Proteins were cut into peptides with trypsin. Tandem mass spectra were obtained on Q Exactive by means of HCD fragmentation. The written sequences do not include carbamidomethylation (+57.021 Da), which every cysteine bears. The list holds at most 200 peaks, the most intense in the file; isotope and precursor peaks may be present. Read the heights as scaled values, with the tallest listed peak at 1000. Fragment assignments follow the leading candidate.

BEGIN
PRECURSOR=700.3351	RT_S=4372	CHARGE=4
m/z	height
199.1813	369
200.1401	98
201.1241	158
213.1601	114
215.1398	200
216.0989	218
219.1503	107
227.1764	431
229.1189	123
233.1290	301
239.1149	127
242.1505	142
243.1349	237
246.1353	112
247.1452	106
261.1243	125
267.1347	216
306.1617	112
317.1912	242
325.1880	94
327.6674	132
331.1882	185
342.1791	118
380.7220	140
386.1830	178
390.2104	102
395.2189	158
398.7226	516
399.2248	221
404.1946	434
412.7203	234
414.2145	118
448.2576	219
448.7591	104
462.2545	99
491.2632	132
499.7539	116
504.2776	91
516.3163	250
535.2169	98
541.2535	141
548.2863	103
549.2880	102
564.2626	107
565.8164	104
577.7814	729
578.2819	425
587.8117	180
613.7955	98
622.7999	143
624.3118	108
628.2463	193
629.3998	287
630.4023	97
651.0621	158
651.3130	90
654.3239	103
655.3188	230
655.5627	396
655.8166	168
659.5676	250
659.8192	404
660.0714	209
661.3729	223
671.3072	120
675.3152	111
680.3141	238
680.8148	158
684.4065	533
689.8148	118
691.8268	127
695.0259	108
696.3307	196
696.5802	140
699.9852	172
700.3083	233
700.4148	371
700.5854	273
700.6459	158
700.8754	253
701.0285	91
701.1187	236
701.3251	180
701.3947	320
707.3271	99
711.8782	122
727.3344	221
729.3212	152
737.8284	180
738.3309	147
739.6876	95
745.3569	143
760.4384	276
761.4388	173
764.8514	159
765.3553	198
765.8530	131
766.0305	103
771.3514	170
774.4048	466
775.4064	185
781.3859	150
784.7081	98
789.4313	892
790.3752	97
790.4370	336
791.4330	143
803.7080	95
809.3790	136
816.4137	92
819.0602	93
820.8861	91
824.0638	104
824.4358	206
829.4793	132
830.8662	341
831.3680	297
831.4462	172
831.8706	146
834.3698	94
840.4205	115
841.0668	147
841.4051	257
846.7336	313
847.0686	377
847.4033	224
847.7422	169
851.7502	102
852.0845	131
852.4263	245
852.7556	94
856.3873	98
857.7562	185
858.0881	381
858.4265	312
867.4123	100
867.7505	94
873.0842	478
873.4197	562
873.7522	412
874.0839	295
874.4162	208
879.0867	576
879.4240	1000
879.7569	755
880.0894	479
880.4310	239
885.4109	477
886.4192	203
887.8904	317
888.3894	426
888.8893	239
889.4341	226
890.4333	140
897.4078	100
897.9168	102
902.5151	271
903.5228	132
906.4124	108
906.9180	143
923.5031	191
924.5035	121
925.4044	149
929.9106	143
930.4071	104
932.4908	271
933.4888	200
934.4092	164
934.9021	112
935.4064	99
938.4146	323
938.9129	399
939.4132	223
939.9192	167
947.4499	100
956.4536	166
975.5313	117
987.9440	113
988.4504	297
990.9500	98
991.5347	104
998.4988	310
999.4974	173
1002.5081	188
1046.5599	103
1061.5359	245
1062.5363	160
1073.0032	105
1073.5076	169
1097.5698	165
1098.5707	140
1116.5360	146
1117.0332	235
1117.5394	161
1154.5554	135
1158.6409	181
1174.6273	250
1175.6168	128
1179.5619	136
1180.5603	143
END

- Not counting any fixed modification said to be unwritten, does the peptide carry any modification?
  Yes (oxidation on M14).

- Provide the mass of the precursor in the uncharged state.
  From (m/z − 1.00728) × 4 we get 2797.311 Da.

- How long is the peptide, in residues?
  Number of residues: 22.

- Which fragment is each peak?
  233.13: a2
261.12: b2
267.13: y2
386.18: y3-H2O
404.19: y3
462.25: b8^2
541.25: y4
613.80: y9-H2O^2
622.80: y9^2
654.32: b11-NH3^2
659.57: y21^4
659.82: y21^4 iso1
660.07: y21^4 iso2
671.31: y10-H2O^2
680.31: y10^2
680.81: y10^2 iso1
727.33: y5
729.32: y11-NH3^2
737.83: y11^2
738.33: y11^2 iso1
766.03: y18^3
830.87: y12^2
831.37: y12^2 iso1
831.87: y12^2 iso2
840.42: y6
846.73: y20^3
847.07: y20^3 iso1
847.40: y20^3 iso2
847.74: y20^3 iso3
879.09: y21^3
879.42: y21^3 iso1
879.76: y21^3 iso2
880.09: y21^3 iso3
887.89: y13^2
888.39: y13^2 iso1
888.89: y13^2 iso2
906.41: y14-CH4SO^2
906.92: y14-CH4SO^2 iso1
923.50: b8
924.50: b8 iso1
938.41: y14^2
938.91: y14^2 iso1
939.41: y14^2 iso2
939.92: y14^2 iso3

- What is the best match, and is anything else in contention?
  #1 YPIEHGIITNWDDM(+15.99)EKIWHHTF | firm, 99%